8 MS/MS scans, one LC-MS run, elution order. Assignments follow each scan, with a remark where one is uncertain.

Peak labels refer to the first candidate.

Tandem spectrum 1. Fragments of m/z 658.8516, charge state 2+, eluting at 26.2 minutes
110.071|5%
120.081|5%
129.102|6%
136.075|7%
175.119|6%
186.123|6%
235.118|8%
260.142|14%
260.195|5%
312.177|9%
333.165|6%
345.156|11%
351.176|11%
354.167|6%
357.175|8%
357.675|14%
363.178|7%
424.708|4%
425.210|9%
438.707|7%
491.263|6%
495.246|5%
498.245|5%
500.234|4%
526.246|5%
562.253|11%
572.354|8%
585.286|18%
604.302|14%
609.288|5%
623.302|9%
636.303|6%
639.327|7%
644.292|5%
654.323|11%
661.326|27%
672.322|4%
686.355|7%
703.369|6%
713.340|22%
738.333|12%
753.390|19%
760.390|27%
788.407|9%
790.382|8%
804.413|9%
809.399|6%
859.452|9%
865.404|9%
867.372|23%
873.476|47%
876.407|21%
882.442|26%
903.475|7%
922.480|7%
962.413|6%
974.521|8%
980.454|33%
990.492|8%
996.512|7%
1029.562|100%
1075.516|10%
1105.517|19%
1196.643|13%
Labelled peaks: y1 +R at 175.119, y5 at 562.253, y6 +V at 661.326, y7 +V at 760.390, y8 +L at 873.476, y10 +GV at 1029.562, b3 +C[Propionamide]IG at 345.156, y6-NH3 at 644.292, a2 at 260.142
Top candidate: C[Propionamide]IGVLVVGQSDR (prob. 70%)
Measured neutral mass: 1315.689 Da

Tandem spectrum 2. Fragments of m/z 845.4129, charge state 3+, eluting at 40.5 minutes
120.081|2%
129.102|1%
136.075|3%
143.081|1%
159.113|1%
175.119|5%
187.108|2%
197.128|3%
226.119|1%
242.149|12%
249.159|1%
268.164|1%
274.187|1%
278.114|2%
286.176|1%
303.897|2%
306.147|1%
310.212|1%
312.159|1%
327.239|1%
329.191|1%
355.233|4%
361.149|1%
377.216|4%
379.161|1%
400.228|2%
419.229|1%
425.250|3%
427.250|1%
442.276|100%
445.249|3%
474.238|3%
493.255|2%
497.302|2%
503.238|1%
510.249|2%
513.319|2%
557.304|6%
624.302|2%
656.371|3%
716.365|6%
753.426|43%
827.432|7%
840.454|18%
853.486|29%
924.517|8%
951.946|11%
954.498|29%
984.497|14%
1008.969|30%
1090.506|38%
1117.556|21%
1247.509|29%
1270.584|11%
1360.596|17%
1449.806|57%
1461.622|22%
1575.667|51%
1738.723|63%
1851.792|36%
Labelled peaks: no ion series assigned
Top candidate: no confident match
Measured neutral mass: 2533.217 Da

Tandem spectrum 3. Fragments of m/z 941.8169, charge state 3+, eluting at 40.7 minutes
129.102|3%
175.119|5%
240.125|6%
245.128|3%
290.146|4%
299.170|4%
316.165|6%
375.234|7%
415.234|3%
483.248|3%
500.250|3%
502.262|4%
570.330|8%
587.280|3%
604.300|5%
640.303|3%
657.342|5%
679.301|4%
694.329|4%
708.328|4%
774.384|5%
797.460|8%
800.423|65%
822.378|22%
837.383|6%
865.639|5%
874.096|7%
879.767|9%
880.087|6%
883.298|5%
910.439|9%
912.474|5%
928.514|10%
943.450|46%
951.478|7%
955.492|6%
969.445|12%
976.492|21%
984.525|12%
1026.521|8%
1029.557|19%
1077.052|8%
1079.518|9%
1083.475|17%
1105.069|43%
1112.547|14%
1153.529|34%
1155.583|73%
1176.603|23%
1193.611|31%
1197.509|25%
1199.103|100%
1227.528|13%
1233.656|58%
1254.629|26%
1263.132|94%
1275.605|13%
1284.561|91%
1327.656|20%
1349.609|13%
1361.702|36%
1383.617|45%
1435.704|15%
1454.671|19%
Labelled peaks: no ion series assigned
Top candidate: unassigned
Measured neutral mass: 2822.429 Da

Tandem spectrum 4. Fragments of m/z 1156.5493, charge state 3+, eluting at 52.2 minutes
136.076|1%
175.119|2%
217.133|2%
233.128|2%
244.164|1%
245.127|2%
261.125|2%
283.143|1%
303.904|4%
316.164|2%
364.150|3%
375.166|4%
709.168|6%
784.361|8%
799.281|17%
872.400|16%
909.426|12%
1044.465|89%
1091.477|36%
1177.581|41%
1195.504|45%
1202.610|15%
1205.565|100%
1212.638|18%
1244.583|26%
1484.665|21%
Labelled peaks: y6 at 784.361, y8 +PY at 1044.465, y10 +SL at 1244.583, b8 at 872.400, b11 +YGL at 1205.565, a11 at 1177.581, PF-CO internal at 217.133, PY-CO internal at 233.128, PF internal at 245.127, PY internal at 261.125, PFA internal at 316.164, PYN internal at 375.166, immonium Y at 136.076
Top candidate: AVDRDSVEYGLPYNTPFAVQSLPYC[Carbamidomethyl]C[Carbamidomethyl]FAVK selected as M+1 (prob. 35%); else AVDRDSVEYGLPYN[Deamidated]TPFAVQSLPYC[Carbamidomethyl]C[Carbamidomethyl]FAVK (prob. 20%)
Measured neutral mass: 3466.626 Da (M+1 peak)

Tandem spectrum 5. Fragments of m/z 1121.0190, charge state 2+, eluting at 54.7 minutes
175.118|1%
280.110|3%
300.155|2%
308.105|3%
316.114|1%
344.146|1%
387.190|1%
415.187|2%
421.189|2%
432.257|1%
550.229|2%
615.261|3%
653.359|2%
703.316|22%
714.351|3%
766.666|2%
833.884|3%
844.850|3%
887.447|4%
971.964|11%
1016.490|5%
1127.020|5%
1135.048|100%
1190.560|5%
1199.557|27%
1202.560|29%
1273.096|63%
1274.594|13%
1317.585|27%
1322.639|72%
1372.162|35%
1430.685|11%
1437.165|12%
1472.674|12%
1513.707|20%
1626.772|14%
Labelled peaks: y1 +R at 175.118, y5 at 653.359, y7 +AY at 887.447, y8 +E at 1016.490, y10 +GE at 1202.560, y11 +D at 1317.585, y12 +L at 1430.685, b2 +C[Carbamidomethyl]F at 308.105, b3 +L at 421.189, b4 +E at 550.229, y13-CH4SO at 1513.707, a2 at 280.110
Top candidate: C[Carbamidomethyl]FLELM[Oxidation]LDGEEAYTTYLR selected as M+1 (prob. 99%)
Molecular formula: C99H150N22O33S2
Intensity explained: 21%
Bond coverage: 10 of 17
Protein: Elongation factor Tu, chloroplastic (PPAR00522_LOCUS3207, A0A6U0UDS7)
Measured neutral mass: 2240.023 Da (M+1 peak)
Order not shown by the fragments: C1-F2, L5-M6, G9-E10, A12-Y13, T14-L17

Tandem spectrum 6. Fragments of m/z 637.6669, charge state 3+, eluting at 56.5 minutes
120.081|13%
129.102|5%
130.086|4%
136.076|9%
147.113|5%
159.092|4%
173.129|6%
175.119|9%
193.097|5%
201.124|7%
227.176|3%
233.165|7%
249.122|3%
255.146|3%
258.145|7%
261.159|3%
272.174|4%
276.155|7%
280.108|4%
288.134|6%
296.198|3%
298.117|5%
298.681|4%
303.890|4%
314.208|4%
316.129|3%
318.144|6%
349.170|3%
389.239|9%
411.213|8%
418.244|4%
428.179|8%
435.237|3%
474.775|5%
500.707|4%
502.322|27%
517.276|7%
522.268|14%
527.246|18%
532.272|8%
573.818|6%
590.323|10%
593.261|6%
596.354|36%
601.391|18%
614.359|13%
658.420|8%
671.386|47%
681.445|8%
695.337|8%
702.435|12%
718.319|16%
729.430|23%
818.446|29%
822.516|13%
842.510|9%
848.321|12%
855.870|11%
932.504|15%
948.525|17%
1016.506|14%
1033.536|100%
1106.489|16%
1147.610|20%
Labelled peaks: y1 +R at 175.119, y3 +KD at 418.244, y5 +PV at 614.359, y6 +G at 671.386, y7 +F at 818.446, y8 +N at 932.504, y9 +T at 1033.536, y9++ at 517.276, y10++ +L at 573.818, b2 +EW at 316.129, y5-H2O at 596.354, y5-H2O++ at 298.681, y9-NH3 at 1016.506, b2-H2O at 298.117, a2 at 288.134, LS-CO internal at 173.129, LS internal at 201.124, FL-CO internal at 233.165, TF internal at 249.122, FL internal at 261.159, immonium F at 120.081, immonium W at 159.092
Top candidate: EWLSTFLTNFGPVKDR selected as M+1 (prob. 99%)
Molecular formula: C89H132N22O25
Intensity explained: 47%
Bond coverage: 9 of 15
Protein: acetyl-CoA carboxytransferase (PPAR00522_LOCUS15319, A0A7S0YKQ0)
Measured neutral mass: 1909.979 Da (M+1 peak)
Order not shown by the fragments: E1-W2, L3-F6, P12-V13, K14-D15

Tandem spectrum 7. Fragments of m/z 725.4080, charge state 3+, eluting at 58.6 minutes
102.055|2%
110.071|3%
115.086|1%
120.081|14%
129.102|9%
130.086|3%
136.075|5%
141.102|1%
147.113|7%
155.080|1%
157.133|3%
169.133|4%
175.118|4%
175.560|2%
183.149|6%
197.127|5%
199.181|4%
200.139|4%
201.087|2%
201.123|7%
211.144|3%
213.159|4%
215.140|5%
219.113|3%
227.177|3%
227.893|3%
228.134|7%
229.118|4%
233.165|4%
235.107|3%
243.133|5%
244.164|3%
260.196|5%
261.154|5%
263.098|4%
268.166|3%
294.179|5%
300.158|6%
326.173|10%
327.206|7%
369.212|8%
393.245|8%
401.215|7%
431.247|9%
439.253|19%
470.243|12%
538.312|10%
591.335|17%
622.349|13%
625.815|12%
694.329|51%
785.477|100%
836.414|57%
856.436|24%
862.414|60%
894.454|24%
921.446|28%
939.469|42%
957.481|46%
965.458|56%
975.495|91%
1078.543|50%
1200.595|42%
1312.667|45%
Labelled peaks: no ion series assigned
Top candidate: no reliable match
Measured neutral mass: 2173.202 Da

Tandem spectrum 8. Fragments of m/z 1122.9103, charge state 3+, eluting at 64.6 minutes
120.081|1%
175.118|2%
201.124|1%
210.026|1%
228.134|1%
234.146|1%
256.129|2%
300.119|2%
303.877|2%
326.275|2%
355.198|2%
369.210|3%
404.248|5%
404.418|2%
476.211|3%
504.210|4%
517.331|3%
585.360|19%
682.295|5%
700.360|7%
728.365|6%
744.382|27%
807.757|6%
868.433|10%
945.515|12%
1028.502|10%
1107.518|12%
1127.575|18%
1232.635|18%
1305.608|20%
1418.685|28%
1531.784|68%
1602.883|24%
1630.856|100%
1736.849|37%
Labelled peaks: y2 +SK at 234.146, y4 +GL at 404.248, y5 +L at 517.331, y9 at 945.515, y17++ at 868.433, b13 at 1305.608, b14 +L at 1418.685, b15 +I at 1531.784, b16 +V at 1630.856, TV internal at 201.124, PSD internal at 300.119, immonium F at 120.081
Top candidate: GSSSTVSLSLDRDLIVPSDGFSSIEDALLGLSK selected as M+1 (prob. 90%)
Molecular formula: C145H241N37O54
Intensity explained: 54%
Bond coverage: 8 of 32
Protein: 3,4-dihydroxy-2-butanone-4-phosphate synthase (PPAR00522_LOCUS10008, A0A7S0UW51)
Measured neutral mass: 3365.709 Da (M+1 peak)
Order not shown by the fragments: G1-D13, P17-I24, E25-L28, G30-L31, S32-K33

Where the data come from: Sampled organism(s): Polytomella sp. SAG 198.80. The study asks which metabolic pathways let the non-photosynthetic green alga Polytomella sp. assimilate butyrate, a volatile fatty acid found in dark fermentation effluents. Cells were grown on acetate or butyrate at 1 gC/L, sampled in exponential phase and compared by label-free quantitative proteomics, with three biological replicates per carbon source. Recorded for this sample: strain: SAG 198.80; material: cells; medium: HBP medium with butyrate (1 gC/L); time: exponential growth phase. The peptides come from proteins digested with trypsin. The instrument used was Q Exactive HF.